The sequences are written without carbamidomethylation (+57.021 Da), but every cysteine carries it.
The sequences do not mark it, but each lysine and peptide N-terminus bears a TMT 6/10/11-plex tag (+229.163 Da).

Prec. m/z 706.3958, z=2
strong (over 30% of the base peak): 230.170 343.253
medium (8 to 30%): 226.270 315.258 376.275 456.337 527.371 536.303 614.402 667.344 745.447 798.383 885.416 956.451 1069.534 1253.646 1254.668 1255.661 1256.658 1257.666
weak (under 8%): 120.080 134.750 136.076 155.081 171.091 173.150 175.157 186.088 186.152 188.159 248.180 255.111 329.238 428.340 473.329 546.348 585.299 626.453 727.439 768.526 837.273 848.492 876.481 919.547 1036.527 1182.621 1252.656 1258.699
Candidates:
1. LLASMMCK	near certain
PTMs: only the fixed ones
Chemical formula: C55[13C]8H112N12[15N]2O15S3
Monoisotopic mass: 1410.7803 Da
Precursor mass error: -2.3 ppm
Share of listed intensity explained: 64%
Bonds covered: 7 of 7
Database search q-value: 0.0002
Measured neutral mass: 1410.777 Da
Annotation:
* 230.170 = tag ion
* 315.258 = a1
* 343.253 = b1
* 376.275 = y1
* 428.340 = a2
* 456.337 = b2
* 527.371 = b3
* 536.303 = y2
* 614.402 = b4
* 667.344 = y3
* 727.439 = b5-H2O
* 745.447 = b5
* 798.383 = y4
* 848.492 = a6
* 876.481 = b6
* 885.416 = y5
* 956.451 = y6
* 1069.534 = y7

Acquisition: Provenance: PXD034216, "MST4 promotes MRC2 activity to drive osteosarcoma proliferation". The specimen is from Homo sapiens. Sample details: strain: SaOS-2; material: osteosarcoma cells; tmt mix: MST4 overexpression and empty vector control, three replicates each. Digest: trypsin. The mass spectrometer used was Orbitrap Fusion, with HCD as the fragmentation method.